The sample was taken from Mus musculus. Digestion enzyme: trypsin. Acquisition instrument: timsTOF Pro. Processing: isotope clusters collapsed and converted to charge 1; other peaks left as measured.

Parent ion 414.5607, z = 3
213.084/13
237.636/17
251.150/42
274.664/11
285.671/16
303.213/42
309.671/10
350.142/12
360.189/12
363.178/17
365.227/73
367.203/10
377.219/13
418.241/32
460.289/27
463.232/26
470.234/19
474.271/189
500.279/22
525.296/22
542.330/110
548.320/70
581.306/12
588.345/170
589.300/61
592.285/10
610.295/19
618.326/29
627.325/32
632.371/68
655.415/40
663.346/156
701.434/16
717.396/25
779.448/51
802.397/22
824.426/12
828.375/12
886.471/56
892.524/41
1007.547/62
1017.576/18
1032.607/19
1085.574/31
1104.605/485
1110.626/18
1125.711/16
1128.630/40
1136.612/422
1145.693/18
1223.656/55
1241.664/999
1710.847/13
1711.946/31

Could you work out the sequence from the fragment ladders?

For precursor m/z 414.5607 and charge 3+: neutral mass 1240.660 Da.

y ions: C-terminus first, starting mass water plus a proton (19.018):
y2 303.213: +284.195 = a gap, perhaps K + R
y3 418.241: +115.028 = D
y? 632.371: +214.130 = a gap, perhaps L/I + T
y? 779.448: +147.077 = F
y? 892.524: +113.076 = L/I
y? 1007.547: +115.023 = D
y? 1104.605: +97.058 = P
The whole peptide (MH+) lies 137.06 above the last y ion, matching H

Reading from the N-terminal end, the b series starts at a proton (1.007):
b? 350.142: +349.135 = a gap, perhaps W + Y
b? 463.232: +113.090 = L/I
b? 610.295: +147.063 = F
b? 824.426: +214.131 = a gap, perhaps L/I + T
The whole peptide (MH+ - H2O) lies 399.23 above the last b ion, matching a stretch that the mass alone does not identify

Result: HPDLF[214.131]D[284.195], incomplete where a mass is shown. Each L may be isoleucine.

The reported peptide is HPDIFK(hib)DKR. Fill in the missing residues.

- K(hib): calculated 214.132, observed 214.131
- KR: calculated 284.196, observed 284.195
The peptide's calculated mass is 1240.656 Da.

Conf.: strong
Peak identities: 303.213 is y(2); 418.241 is y(3); 632.371 is y(4); 779.448 is y(5); 892.524 is y(6); 1007.547 is y(7); 1104.605 is y(8); 350.142 is b(3); 463.232 is b(4); 610.295 is b(5); 824.426 is b(6); 470.234 is b(7)^2; 592.285 is b(5)-H2O; 1241.664 is p; 802.397 is internal-PDIFK(hib)D